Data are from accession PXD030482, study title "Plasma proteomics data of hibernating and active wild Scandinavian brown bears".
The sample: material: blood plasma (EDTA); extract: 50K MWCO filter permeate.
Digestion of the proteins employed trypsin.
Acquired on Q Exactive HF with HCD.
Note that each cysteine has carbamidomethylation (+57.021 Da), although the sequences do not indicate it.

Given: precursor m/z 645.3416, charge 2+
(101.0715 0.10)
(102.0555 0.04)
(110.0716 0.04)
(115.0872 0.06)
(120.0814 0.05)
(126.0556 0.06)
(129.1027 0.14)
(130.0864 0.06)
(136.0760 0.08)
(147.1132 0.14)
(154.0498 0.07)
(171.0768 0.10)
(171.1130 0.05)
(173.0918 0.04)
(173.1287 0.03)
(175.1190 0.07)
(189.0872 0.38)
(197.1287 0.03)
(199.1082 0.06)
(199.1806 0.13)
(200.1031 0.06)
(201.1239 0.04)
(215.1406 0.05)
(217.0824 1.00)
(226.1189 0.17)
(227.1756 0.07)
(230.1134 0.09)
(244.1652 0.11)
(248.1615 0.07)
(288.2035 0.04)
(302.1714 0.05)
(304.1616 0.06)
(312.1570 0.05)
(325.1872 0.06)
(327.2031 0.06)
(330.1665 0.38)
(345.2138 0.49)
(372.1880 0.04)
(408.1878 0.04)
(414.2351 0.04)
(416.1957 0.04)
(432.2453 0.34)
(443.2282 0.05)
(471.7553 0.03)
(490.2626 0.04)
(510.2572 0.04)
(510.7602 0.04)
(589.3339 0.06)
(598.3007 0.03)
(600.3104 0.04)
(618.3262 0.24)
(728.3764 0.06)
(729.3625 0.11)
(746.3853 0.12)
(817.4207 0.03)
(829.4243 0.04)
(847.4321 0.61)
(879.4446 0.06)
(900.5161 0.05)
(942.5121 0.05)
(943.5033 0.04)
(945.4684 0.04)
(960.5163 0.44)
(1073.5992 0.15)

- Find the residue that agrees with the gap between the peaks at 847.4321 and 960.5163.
  The match is leucine or isoleucine (L/I): gap 113.0842, residue mass 113.0841.

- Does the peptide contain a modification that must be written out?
  Nope.

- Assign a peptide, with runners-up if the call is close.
  SEILTQWSPTK
Conf.: near certain
Close rivals: -

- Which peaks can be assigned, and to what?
  m/z 217.08: b2
m/z 847.43: y7
m/z 345.21: y3
m/z 960.52: y8
m/z 330.17: b3
m/z 189.09: a2
m/z 432.25: y4
m/z 618.33: y5
m/z 1073.60: y9
m/z 147.11: y1
m/z 129.10: y1-H2O
m/z 199.18: IL-CO internal
m/z 746.39: y6
m/z 729.36: y6-NH3
m/z 101.07: imm(Q)
m/z 230.11: TQ internal
m/z 227.18: IL internal
m/z 248.16: y2
m/z 130.09: y1-NH3
m/z 327.20: y3-H2O
m/z 199.11: PT internal
m/z 728.38: y6-H2O
m/z 942.51: y8-H2O
m/z 215.14: LT internal
m/z 302.17: a3
m/z 171.11: PT-CO internal
m/z 312.16: b3-H2O
m/z 102.06: imm(E)
m/z 414.24: y4-H2O
m/z 829.42: y7-H2O
m/z 600.31: y5-H2O
m/z 416.20: TQW internal
m/z 945.47: b8
m/z 471.76: y8-H2O 2+
m/z 197.13: LT-H2O internal